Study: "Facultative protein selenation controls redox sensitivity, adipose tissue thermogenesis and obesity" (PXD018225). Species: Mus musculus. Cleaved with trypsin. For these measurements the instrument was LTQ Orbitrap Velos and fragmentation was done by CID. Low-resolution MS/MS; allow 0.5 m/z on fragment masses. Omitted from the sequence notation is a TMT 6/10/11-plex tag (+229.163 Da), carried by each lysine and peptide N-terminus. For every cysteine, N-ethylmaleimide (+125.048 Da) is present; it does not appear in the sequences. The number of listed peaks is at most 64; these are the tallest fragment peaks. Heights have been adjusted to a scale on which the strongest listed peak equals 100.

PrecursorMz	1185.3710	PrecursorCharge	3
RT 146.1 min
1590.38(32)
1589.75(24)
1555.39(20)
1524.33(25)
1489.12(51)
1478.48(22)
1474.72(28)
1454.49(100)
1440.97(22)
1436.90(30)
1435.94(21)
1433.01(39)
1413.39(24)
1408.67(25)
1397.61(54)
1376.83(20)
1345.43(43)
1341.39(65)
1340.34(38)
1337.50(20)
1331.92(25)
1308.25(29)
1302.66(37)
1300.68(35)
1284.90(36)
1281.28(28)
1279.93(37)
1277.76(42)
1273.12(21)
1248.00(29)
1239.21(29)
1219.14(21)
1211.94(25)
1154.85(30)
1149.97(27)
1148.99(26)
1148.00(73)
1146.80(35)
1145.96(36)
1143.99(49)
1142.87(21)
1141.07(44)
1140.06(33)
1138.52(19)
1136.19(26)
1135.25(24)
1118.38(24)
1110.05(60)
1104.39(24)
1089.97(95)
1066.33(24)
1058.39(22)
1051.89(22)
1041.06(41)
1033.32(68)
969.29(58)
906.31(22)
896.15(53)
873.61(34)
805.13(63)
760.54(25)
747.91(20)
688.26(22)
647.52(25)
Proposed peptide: KVPILVAQEGDSLQQLNDSSVIISALK as its M+1 isotope
ID confidence: 25%
Alternatives: KVPILVAQEGDSLQQLN(+0.98)DSSVIISALK (confidence 25%); KVPILVAQEGDSLQQ(+0.98)LNDSSVIISALK (confidence 10%); KVPILVAQ(+0.98)EGDSLQQLNDSSVIISALK (confidence 10%); other (confidence 30%)
Neutral mass: 3553.091 Da (M+1 peak)
What each peak is, assuming the first:
1590.38(32) "?"
1589.75(24) "b26++"
1555.39(20) "?"
1524.33(25) "?"
1489.12(51) "y12+"
1478.48(22) "?"
1474.72(28) "?"
1454.49(100) "?"
1440.97(22) "?"
1436.90(30) "b9+"
1435.94(21) "?"
1433.01(39) "?"
1413.39(24) "?"
1408.67(25) "?"
1397.61(54) "b22++"
1376.83(20) "y24-H2O++"
1345.43(43) "?"
1341.39(65) "?"
1340.34(38) "?"
1337.50(20) "?"
1331.92(25) "b21-H2O++"
1308.25(29) "?"
1302.66(37) "?"
1300.68(35) "?"
1284.90(36) "?"
1281.28(28) "?"
1279.93(37) "?"
1277.76(42) "?"
1273.12(21) "y22++"
1248.00(29) "b19++"
1239.21(29) "?"
1219.14(21) "?"
1211.94(25) "?"
1154.85(30) "?"
1149.97(27) "?"
1148.99(26) "?"
1148.00(73) "?"
1146.80(35) "?"
1145.96(36) "?"
1143.99(49) "?"
1142.87(21) "?"
1141.07(44) "?"
1140.06(33) "?"
1138.52(19) "?"
1136.19(26) "?"
1135.25(24) "?"
1118.38(24) "?"
1110.05(60) "?"
1104.39(24) "?"
1089.97(95) "b16++"
1066.33(24) "?"
1058.39(22) "?"
1051.89(22) "?"
1041.06(41) "?"
1033.32(68) "b15++"
969.29(58) "b14++"
906.31(22) "?"
896.15(53) "?"
873.61(34) "y6+"
805.13(63) "b11++"
760.54(25) "y5+"
747.91(20) "?"
688.26(22) "?"
647.52(25) "y4+"